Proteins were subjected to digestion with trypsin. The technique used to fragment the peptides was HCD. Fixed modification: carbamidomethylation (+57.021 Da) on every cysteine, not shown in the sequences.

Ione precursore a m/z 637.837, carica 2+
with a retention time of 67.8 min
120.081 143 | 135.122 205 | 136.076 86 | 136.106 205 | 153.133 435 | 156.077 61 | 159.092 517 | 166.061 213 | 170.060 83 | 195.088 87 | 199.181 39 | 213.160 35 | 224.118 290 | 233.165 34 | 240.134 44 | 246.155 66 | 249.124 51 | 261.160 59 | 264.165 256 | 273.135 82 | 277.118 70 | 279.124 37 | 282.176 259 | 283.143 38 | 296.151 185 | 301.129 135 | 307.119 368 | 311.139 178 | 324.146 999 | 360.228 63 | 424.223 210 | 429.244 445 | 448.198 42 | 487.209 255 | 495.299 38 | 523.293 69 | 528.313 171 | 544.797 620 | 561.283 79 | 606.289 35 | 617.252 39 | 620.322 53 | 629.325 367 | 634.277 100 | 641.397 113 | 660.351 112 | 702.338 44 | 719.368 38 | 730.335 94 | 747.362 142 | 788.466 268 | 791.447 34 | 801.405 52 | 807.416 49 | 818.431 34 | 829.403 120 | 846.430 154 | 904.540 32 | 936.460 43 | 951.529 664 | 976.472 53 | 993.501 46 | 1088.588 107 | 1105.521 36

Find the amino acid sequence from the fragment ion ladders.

The precursor appears at m/z 637.837 with charge 2+; its neutral mass is 1273.659 Da.

Reading from the C-terminal end, the y series starts at water plus a proton (19.018):
y1 153.133: +134.115 = K(+6.02)
y2 282.176: +129.043 = E
y3 429.244: +147.068 = F
y4 528.313: +99.069 = V
y5 641.397: +113.084 = L/I
y6 788.466: +147.069 = F
y7 951.529: +163.063 = Y
y8 1088.588: +137.059 = H
The whole peptide (MH+) lies 186.08 above the last y ion, matching W

b ladder from the N-terminus, baseline proton = 1.007:
b2 324.146: +323.139 = maybe H + W; order not shown
b3 487.209: +163.063 = Y
b4 634.277: +147.068 = F
b5 747.362: +113.085 = L/I
b6 846.430: +99.068 = V
b7 993.501: +147.071 = F
Difference between MH+ less water and the last b ion: 263.16 = an unread stretch

Peptide match WHYFLVFEK(+6); calc. mass 1273.659 Da. The masses do not tell L from I, so that choice is not read from the ladders.

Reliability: 0.99
Identified fragments:
153.13	y1
282.18	y2
429.24	y3
528.31	y4
641.40	y5
788.47	y6
951.53	y7
1088.59	y8
544.80	y8++
324.15	b2
487.21	b3
634.28	b4
747.36	b5
846.43	b6
993.50	b7
135.12	y1-H2O
136.11	y1-NH3
264.17	y2-H2O
296.15	a2
606.29	a4
719.37	a5
818.43	a6
629.33	precursor-NH3++
213.16	int. LV
233.17	int. FL-CO
249.12	int. FE-CO
261.16	int. FL
273.14	int. HY-CO
277.12	int. FE
283.14	int. YF-CO
301.13	int. HY
311.14	int. YF
360.23	int. FLV
424.22	int. YFL
448.20	int. HYF
523.29	int. YFLV
561.28	int. HYFL
120.08	imm(F)
136.08	imm(Y)
159.09	imm(W)